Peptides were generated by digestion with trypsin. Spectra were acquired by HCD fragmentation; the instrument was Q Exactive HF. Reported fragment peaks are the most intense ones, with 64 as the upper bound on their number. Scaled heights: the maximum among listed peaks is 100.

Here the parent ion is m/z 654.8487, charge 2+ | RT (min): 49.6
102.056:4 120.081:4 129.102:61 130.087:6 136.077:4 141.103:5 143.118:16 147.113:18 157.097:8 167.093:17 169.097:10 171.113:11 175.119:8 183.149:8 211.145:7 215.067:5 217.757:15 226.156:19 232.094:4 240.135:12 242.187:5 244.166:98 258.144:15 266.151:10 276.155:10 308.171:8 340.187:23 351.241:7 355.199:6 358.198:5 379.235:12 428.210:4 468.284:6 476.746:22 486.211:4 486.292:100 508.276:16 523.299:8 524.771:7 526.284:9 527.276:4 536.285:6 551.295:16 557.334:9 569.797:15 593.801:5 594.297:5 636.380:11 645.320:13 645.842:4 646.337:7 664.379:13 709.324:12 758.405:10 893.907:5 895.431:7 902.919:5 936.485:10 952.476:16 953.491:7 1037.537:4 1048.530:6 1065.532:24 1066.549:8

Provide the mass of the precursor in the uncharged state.
Result 1307.683 Da; calc: (m/z − 1.00728) × 2.

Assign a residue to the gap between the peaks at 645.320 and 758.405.
The gap comes to 113.085. The residue that fits is leucine or isoleucine (L/I), residue mass 113.084.

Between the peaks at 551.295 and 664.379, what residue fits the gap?
Peak-to-peak difference 113.084; matches leucine or isoleucine (L/I), residue mass 113.084.

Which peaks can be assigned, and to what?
[(102.056, "imm E"), (129.102, "y1-H2O"), (130.087, "y1-NH3"), (143.118, "a2"), (147.113, "y1"), (171.113, "b2"), (226.156, "y2-H2O"), (240.135, "b3-H2O"), (244.166, "y2"), (258.144, "b3"), (308.171, "int H[Carbamidomethyl]I"), (355.199, "y3-H2O"), (476.746, "y8++"), (523.299, "a5"), (526.284, "y9++"), (551.295, "b5"), (569.797, "y10++"), (636.380, "a6"), (645.320, "y6"), (645.842, "precursor-H2O++"), (646.337, "precursor-NH3++"), (664.379, "b6"), (758.405, "y7"), (936.485, "b9"), (1037.537, "a10"), (1065.532, "b10")]

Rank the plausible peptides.
GISVH[Carbamidomethyl]ISNAEPK
Confidence: 0.90